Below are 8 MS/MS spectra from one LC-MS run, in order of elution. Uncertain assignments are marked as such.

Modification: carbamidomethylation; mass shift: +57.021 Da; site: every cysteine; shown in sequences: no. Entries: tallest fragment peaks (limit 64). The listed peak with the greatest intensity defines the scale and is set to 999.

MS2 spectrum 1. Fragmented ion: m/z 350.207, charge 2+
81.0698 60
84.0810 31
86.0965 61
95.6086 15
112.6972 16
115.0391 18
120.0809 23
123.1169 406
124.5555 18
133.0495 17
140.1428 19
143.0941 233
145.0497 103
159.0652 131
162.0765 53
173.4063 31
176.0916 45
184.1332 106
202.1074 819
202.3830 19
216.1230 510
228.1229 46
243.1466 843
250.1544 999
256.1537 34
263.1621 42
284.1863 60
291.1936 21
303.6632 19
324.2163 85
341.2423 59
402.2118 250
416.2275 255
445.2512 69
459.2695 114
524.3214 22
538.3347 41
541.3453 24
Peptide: no peptide assigned
Measured neutral mass: 698.399 Da

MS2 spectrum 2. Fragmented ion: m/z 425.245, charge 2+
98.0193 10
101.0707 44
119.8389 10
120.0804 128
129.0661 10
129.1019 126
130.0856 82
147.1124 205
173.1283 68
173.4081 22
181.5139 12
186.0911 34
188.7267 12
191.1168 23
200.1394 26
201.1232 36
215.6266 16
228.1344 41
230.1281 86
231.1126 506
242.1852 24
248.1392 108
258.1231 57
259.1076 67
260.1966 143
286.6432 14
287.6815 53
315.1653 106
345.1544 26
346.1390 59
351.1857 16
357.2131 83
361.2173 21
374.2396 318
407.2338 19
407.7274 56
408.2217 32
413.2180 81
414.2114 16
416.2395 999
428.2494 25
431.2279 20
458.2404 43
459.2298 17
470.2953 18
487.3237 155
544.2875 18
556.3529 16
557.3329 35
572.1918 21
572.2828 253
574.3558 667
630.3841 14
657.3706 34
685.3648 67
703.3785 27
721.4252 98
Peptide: QFSLNLK
Certainty: confident
Other contenders: -
Calculated mass: 848.4756 Da
Share of listed intensity explained: 79%
Measured neutral mass: 848.475 Da
Peak annotations: y1 (147.11); y2 (260.20); y3 (374.24); y4 (487.32); y5 (574.36); y5^2+ (287.68); y6 (721.43); y6^2+ (361.22); b6 (703.38); y1-H2O (129.10); y1-NH3 (130.09); y2-H2O (242.19); y3-NH3 (357.21); y4-NH3 (470.30); y5-NH3 (557.33); b2-H2O (258.12); b2-NH3 (259.11); b3-H2O (345.15); b3-NH3 (346.14); b4-H2O (458.24); b5-H2O (572.28); b6-H2O (685.36); a1 (101.07); a2 (248.14); parent-H2O^2+ (416.24); int(SL-CO) (173.13); int(LN-CO) (200.14); int(SL) (201.12); int(LN) (228.13); int(SLN) (315.17); int(SLNL) (428.25); Imm-F (120.08)

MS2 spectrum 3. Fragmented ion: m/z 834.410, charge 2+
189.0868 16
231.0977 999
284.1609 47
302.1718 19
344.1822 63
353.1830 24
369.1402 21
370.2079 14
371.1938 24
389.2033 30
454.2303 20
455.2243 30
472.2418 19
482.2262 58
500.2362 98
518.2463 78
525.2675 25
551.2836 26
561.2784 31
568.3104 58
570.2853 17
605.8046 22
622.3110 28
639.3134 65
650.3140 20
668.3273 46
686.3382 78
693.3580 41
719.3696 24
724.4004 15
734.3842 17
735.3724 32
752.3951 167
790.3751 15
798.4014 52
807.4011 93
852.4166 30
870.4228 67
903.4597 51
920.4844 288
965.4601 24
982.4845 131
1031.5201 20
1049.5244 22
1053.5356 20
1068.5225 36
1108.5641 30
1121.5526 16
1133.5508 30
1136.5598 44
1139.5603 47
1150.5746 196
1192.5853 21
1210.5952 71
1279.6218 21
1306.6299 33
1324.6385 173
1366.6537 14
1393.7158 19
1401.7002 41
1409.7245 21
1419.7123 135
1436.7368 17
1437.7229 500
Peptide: unknown
Measured neutral mass: 1666.805 Da

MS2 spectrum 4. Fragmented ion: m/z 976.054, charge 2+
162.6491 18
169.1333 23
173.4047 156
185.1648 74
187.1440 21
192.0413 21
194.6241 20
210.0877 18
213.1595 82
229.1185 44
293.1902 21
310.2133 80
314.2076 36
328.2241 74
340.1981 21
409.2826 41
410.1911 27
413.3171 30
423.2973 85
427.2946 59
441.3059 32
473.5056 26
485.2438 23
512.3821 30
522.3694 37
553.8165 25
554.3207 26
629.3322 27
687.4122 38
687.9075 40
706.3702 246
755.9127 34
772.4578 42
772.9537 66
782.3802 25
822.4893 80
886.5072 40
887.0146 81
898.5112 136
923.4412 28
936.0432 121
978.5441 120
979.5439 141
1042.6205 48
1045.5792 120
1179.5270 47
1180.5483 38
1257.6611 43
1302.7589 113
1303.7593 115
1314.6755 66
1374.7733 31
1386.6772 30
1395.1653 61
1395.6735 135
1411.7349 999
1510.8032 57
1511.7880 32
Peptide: no reliable match
Measured neutral mass: 1950.093 Da

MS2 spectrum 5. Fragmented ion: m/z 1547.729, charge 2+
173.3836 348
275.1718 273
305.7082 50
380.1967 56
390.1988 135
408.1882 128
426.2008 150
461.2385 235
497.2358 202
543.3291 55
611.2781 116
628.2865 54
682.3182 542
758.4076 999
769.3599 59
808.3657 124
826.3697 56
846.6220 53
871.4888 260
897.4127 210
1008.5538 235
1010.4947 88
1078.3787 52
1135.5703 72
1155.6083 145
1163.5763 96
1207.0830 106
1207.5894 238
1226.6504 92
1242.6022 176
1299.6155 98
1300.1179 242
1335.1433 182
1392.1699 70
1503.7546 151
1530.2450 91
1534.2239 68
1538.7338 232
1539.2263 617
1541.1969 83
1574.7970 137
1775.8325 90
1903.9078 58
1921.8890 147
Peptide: unknown
Measured neutral mass: 3093.443 Da

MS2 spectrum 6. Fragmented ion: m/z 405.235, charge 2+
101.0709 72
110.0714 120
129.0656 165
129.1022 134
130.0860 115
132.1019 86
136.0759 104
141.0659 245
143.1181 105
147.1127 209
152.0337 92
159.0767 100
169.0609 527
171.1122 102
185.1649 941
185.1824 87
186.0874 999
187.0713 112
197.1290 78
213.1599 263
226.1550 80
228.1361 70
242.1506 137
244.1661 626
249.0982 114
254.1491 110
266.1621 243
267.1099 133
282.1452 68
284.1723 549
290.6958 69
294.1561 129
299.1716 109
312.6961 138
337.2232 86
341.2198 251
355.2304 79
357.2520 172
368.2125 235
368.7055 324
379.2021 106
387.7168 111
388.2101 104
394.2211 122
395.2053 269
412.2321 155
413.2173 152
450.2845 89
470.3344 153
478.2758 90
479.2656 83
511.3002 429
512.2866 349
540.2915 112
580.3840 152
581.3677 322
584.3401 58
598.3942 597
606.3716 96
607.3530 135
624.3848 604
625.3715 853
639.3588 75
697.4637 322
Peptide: GQLVQHK
Certainty: probable
Other contenders: -
Calculated mass: 808.4555 Da
Share of listed intensity explained: 38%
Measured neutral mass: 808.455 Da
Peak annotations: y1 (147.11); y2 (284.17); y3 (412.23); y4 (511.30); y5 (624.38); y5^2+ (312.70); b2 (186.09); b3 (299.17); y1-H2O (129.10); y1-NH3 (130.09); y2-H2O (266.16); y3-H2O (394.22); y3-NH3 (395.21); y5-NH3 (607.35); y6-NH3^2+ (368.21); b2-NH3 (169.06); b3-NH3 (282.15); int(LVQH) (478.28); Imm-Q (101.07); Imm-H (110.07)
Likely co-fragmented peptide: LVQILPK [z=2] - b2 (213.16); y2 (244.17); b3 (341.22); y3 (357.25); y4 (470.33); y5 (598.39); y6 (697.46)

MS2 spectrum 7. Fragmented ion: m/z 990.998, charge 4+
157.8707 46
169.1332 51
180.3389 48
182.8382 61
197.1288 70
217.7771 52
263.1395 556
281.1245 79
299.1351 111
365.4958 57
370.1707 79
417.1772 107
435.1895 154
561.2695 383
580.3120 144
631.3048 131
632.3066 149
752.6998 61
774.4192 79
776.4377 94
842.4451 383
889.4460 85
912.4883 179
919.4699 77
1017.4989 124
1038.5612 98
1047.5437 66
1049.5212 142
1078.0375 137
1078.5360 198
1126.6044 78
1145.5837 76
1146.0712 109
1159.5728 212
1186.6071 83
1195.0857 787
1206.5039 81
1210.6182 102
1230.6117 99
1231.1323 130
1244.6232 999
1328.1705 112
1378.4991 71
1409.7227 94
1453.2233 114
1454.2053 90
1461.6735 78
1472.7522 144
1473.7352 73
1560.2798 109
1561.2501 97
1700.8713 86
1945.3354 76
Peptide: not identified
Measured neutral mass: 3959.963 Da

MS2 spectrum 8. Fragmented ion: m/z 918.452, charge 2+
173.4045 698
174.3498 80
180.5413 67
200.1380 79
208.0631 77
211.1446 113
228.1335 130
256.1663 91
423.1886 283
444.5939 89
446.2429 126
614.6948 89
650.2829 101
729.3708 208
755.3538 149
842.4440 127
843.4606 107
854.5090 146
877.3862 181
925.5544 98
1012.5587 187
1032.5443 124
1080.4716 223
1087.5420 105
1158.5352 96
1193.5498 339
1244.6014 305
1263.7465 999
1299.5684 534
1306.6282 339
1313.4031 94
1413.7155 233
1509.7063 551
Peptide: not identified
Measured neutral mass: 1834.889 Da

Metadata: The specimen is from Ferrimicrobium acidiphilum DSM 19497. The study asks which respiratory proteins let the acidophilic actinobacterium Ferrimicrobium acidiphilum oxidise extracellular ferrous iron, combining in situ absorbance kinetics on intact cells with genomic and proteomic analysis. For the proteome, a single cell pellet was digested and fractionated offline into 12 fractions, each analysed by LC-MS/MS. The sample: strain: DSM 19497; material: cells. Proteolytic enzyme: trypsin. Acquisition: HCD on Orbitrap Fusion.